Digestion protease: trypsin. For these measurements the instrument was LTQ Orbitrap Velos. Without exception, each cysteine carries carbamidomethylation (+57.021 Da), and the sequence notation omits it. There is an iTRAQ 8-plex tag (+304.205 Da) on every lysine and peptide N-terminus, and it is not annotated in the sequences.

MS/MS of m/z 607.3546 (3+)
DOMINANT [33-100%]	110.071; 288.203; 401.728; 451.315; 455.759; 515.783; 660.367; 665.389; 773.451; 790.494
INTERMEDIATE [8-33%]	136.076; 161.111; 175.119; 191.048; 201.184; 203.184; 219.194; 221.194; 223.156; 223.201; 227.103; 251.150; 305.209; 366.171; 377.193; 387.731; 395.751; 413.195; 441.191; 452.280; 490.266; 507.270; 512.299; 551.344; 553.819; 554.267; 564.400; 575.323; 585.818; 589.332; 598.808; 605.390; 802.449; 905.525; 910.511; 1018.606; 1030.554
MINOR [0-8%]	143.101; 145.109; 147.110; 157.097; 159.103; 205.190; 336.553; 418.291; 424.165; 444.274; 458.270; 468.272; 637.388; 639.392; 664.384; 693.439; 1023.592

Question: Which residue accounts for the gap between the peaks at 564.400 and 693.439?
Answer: The residue mass of glutamate (E) is 129.043, which matches the gap of 129.039.

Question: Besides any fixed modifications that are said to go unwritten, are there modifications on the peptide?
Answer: Negative.

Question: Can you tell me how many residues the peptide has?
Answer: 10 residues in total.

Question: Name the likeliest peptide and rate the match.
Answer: FVNHLDPELK [0.99]

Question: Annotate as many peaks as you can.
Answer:
mz,ion
451.315,y(1)
564.400,y(2)
693.439,y(3)
790.494,y(4)
395.751,y(4)++
905.525,y(5)
1018.606,y(6)
452.280,b(1)
551.344,b(2)
665.389,b(3)
802.449,b(4)
401.728,b(4)++
458.270,b(5)++
1030.554,b(6)
515.783,b(6)++
507.270,b(6)-NH3++
223.156,HL-CO internal
227.103,PE internal
251.150,HL internal
110.071,imm(H)
305.209,cleaved tag

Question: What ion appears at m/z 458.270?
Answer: You are looking at b(5)++ at m/z 458.270, which corresponds to the first 5 residues (FVNHL), charge 2+.

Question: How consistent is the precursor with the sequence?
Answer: The calculated m/z is 607.3557, so the error is -1.9 ppm.

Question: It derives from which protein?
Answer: Uncharacterized protein (PHATRDRAFT_15516, B7G9A5), residues 42 to 51.